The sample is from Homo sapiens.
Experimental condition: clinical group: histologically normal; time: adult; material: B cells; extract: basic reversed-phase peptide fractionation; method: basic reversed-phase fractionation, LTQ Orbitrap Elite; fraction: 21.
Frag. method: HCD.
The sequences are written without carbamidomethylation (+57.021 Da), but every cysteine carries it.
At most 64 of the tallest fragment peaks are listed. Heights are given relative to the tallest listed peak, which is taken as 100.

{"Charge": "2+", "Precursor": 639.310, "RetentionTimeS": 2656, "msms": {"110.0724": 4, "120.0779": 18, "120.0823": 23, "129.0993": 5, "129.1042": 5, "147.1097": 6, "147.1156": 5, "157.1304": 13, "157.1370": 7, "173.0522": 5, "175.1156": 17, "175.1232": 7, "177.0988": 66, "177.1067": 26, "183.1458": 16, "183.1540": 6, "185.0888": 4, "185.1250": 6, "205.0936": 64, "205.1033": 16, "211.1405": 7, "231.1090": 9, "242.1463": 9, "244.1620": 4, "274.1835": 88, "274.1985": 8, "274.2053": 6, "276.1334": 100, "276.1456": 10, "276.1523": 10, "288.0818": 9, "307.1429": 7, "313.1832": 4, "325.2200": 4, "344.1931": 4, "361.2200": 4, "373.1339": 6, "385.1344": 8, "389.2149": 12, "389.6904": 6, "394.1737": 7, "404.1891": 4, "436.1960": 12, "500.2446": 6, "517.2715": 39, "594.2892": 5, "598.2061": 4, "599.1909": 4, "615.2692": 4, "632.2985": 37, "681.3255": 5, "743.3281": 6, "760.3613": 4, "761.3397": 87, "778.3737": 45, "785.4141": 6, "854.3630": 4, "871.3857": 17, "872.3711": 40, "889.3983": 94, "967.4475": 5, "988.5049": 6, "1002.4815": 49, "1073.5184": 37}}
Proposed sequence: GFALQEDQDVR
ID confidence: 99%
Calculated monoisotopic mass: 1276.6048 Da
Share of listed intensity explained: 73%
Protein match: Dedicator of cytokinesis protein 10 (DOCK10, Q96BY6)
Position in protein: 1162-1172
Taxon: Homo sapiens
Measured neutral mass: 1276.605 Da
Order taken from the database: G1-F2
Fragment ions:
| m/z | ion |
|---|---|
| 120.08 | F immonium |
| 157.13 | int AL-CO |
| 175.12 | y1+ |
| 177.10 | a2+ |
| 185.13 | int AL |
| 205.09 | b2+ |
| 242.15 | int LQ |
| 274.18 | y2+ |
| 276.13 | b3+ |
| 313.18 | int ALQ |
| 361.22 | a4+ |
| 373.13 | int QED |
| 389.21 | b4+ |
| 436.20 | y7-H2O++ |
| 500.24 | b5-NH3+ |
| 517.27 | b5+ |
| 615.27 | y5-NH3+ |
| 632.30 | y5+ |
| 743.33 | b7-H2O+ |
| 761.34 | b7+ |
| 871.39 | b8-H2O+ |
| 872.37 | b8-NH3+ |
| 889.40 | b8+ |
| 1002.48 | y8+ |
| 1073.52 | y9+ |